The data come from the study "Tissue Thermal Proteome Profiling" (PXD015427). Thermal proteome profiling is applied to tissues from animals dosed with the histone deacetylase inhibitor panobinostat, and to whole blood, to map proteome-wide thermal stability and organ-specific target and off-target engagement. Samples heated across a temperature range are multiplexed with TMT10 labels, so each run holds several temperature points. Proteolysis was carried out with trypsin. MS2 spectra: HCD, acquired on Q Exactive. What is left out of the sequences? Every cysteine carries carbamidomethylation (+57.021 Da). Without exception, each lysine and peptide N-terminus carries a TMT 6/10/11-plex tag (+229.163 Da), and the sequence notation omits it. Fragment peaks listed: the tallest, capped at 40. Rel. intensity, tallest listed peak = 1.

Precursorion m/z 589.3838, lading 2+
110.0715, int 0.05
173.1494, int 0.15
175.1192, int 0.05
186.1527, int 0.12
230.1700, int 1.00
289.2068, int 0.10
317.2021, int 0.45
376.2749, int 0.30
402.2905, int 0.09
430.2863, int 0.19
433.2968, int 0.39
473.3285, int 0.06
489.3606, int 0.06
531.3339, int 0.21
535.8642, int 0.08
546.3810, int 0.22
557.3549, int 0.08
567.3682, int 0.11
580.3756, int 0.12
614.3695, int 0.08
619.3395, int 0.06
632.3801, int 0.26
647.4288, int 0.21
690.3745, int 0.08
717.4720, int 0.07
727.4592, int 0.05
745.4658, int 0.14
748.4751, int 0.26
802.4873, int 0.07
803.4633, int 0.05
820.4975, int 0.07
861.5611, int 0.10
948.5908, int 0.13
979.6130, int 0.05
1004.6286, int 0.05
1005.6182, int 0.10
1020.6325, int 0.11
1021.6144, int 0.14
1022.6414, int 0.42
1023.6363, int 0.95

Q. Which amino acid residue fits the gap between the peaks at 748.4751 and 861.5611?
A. That is a gap of 113.0860, so it matches leucine or isoleucine (L/I) (residue mass 113.0841).

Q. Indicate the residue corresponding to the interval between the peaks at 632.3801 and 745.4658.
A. The separation is 113.0857, consistent with leucine or isoleucine (L/I) at residue mass 113.0841.

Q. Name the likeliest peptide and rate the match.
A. SLTTLGK [99%]

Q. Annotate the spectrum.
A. 230.17: whole tag; 317.20: b1; 433.30: y2; 376.27: y1; 748.48: y5; 632.38: b4; 546.38: y3; 531.33: b3; 647.43: y4; 430.29: b2; 745.47: b5; 580.38: parent-H2O(2+); 861.56: y6; 289.21: a1; 402.29: a2; 614.37: b4-H2O; 717.47: a5; 802.49: b6; 727.46: b5-H2O

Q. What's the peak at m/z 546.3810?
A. The signal at m/z 546.3810 is annotated y3: the last 3 residues (LGK), charge 1+.